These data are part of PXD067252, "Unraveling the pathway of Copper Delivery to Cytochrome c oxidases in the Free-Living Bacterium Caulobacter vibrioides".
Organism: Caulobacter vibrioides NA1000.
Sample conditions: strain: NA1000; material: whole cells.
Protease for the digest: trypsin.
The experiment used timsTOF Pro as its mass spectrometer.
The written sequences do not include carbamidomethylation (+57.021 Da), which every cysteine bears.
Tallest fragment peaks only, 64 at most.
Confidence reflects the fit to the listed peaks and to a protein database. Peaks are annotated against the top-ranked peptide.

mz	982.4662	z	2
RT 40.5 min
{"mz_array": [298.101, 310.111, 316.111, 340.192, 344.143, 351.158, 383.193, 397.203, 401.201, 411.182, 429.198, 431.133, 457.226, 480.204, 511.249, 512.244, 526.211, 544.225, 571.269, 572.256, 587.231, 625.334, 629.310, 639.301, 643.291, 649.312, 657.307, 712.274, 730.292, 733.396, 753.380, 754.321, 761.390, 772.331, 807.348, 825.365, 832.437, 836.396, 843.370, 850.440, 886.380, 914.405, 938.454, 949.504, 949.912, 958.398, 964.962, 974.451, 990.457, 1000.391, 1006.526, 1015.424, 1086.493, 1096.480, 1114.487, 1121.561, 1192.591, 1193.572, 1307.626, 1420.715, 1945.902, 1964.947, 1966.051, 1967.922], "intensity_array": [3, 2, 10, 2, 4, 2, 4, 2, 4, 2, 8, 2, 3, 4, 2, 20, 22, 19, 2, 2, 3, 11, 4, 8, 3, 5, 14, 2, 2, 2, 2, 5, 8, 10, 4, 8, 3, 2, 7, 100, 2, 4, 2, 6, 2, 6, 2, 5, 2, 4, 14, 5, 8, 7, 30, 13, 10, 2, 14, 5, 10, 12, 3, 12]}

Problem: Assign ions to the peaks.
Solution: 850.44 y8 | 1114.49 b11 | 526.21 b5-H2O | 512.24 y5 | 544.23 b5 | 1307.63 y13 | 1006.53 y10 | 657.31 b6 | 1121.56 y11 | 625.33 y6 | 316.11 b3 | 1192.59 y12 | 772.33 b7 | 429.20 b4 | 1086.49 a11 | 639.30 b6-H2O | 825.37 b8-H2O | 843.37 b8 | 1096.48 b11-H2O | 958.40 b9 | 949.50 y9 | 1420.72 y14 | 754.32 b7-H2O | 1015.42 b10 | 629.31 a6 | 344.14 internal DLD | 401.20 a4 | 457.23 internal DLDL | 298.10 b3-H2O | 832.44 y8-H2O | 310.11 internal GDH | 340.19 y3 | 411.18 b4-H2O | 511.25 internal PQLGD | 753.38 y7

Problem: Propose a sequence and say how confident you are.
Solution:
- EADLDLDADGVPQLGDHLA (firm)